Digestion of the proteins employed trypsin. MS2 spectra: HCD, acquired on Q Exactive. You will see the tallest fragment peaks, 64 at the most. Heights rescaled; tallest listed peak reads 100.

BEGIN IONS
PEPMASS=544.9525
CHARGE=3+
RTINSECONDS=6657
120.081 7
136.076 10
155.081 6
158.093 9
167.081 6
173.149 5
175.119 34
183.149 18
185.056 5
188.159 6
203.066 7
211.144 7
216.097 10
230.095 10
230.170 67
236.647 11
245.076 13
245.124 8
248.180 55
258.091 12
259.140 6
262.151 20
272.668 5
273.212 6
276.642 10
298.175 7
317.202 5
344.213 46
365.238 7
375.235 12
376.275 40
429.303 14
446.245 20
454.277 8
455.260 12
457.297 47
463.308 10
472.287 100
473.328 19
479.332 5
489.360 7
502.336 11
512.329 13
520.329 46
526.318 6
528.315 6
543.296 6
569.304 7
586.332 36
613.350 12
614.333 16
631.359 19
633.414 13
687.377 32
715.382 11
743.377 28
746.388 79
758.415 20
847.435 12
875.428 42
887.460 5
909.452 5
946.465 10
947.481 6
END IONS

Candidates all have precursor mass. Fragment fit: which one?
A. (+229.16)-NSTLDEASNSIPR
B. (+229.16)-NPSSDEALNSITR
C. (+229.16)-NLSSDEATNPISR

The answer is C.

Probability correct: 99%
Assignments: y1 = 175.119, y2 = 262.151, y3 = 375.235, y4 = 472.287, y4++ = 236.647, y5 = 586.332, y6 = 687.377, y7 = 758.415, y8 = 887.460, b1 = 344.213, b2 = 457.297, b4 = 631.359, b5 = 746.388, b6 = 875.428, b7 = 946.465, y1-NH3 = 158.093, y2-NH3 = 245.124, y4-H2O = 454.277, y4-NH3 = 455.260, y5-NH3 = 569.304, b3-H2O = 526.318, b4-H2O = 613.350, b4-NH3 = 614.333, a2 = 429.303, a6 = 847.435, internal PI-CO = 183.149, internal SD-H2O = 185.056, internal SD = 203.066, internal PI = 211.144, internal TN = 216.097, internal DE = 245.076, internal PIS = 298.175, whole tag = 230.170